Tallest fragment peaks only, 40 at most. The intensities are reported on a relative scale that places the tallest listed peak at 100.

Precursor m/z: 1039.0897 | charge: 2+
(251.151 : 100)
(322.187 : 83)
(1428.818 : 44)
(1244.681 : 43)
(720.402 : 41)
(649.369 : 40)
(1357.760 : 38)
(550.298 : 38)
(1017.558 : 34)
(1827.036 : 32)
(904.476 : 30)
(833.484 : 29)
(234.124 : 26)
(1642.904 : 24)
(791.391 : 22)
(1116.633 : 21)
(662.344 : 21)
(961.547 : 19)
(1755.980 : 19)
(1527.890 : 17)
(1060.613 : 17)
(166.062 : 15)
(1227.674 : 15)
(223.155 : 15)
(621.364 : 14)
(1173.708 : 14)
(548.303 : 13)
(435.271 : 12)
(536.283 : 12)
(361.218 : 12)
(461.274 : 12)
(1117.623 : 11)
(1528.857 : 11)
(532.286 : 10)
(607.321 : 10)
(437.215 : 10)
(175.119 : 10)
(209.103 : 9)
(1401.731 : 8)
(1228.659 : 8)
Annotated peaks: HA internal 209.103, a2 223.155, b2 251.151, b3 322.187, b4 435.271, HALD internal 437.215, y5 461.274, b5-H2O 532.286, y6 548.303, b5 550.298, b6 649.369, y7 662.344, b7 720.402, y8 791.391, b8 833.484, y9 904.476, b9 961.547, y10 1017.558, b10 1060.613, y11 1116.633, b11 1173.708, y12-NH3 1227.674, y12 1244.681, y13 1357.760, y14 1428.818, y15 1527.890, y16 1642.904, y17 1755.980, y18 1827.036
Best candidate: LHALDVAIQVIIENSSGAVK
Confidence in the match: 0.99
Mods: none
Order not fixed by the main ion series: L1-H2, S16-K20

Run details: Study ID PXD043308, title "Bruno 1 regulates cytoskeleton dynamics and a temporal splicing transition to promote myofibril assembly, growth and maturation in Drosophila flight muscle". The sample was obtained from Drosophila melanogaster. Dissected flight muscle (30 flies per sample) processed with iST kit (trypsin); peptides separated on 25 cm C18 nanoLC column, 100 min gradient; Q Exactive HF, data-dependent top-10 acquisition, label-free. Proteins were subjected to digestion with trypsin. Instrument: Q Exactive HF, HCD.